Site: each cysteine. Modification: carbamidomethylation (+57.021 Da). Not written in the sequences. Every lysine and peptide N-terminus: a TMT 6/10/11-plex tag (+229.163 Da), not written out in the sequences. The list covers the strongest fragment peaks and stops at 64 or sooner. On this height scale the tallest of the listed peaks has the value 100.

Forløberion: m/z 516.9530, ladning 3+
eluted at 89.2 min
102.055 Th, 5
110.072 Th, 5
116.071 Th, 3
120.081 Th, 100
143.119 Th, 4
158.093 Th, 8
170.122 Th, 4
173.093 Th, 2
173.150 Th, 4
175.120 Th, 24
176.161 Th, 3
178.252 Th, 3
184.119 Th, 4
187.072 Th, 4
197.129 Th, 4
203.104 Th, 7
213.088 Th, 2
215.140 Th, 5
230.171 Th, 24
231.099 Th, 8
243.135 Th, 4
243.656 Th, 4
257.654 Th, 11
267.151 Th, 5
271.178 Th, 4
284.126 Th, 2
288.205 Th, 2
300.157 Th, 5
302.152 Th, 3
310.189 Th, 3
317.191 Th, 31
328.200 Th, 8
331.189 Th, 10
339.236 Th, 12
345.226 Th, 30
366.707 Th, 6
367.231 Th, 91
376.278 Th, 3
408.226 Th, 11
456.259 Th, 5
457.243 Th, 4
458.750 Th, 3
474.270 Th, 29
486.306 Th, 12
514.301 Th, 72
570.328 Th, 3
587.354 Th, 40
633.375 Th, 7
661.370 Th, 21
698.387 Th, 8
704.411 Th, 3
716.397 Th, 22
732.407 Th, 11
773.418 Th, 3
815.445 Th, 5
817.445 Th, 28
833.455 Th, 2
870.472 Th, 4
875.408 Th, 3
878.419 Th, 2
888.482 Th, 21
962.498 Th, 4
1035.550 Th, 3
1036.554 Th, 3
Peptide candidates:
- HFFATELEGLR, 99%
Modified residues: only the fixed ones
Monoisotopic mass: 1547.8299 Da
Mass error: +4.7 ppm
Cleavages seen: 10 of 10
Source protein: Putative transcriptional regulator, PucR family (Dhaf_0789, B8FWW7)
Measured neutral mass: 1547.837 Da
Order taken from the database: none
Ion assignments: 175.120 y1, 288.205 y2, 345.226 y3, 474.270 y4, 587.354 y5, 716.397 y6, 817.445 y7, 888.482 y8, 1035.550 y9, 367.231 b1, 184.119 b1²⁺, 514.301 b2, 257.654 b2²⁺, 661.370 b3, 331.189 b3²⁺, 732.407 b4, 366.707 b4²⁺, 833.455 b5, 962.498 b6, 158.093 y1-NH3, 271.178 y2-NH3, 328.200 y3-NH3, 456.259 y4-H2O, 457.243 y4-NH3, 570.328 y5-NH3, 698.387 y6-H2O, 870.472 y8-H2O, 815.445 b5-H2O, 408.226 b5-H2O²⁺, 339.236 a1, 486.306 a2, 633.375 a3, 704.411 a4, 173.093 internal AT, 187.072 internal EG, 203.104 internal TE-CO, 213.088 internal TE-H2O, 215.140 internal EL-CO, 231.099 internal TE, 243.135 internal EL, 300.157 internal LEG, 102.055 imm E, 110.072 imm H, 120.081 imm F, 230.171 whole tag, 1036.554 y9 iso1

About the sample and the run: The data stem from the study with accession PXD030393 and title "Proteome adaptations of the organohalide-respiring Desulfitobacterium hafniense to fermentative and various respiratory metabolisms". The sample derives from Desulfitobacterium hafniense DCB-2. Experimental condition: strain: DCB-2; material: cells; extract: OFF-Gel peptide fraction; fraction: 05. The proteins underwent trypsin digestion. The measurements used Orbitrap Fusion Lumos as the mass spectrometer and HCD for fragmentation.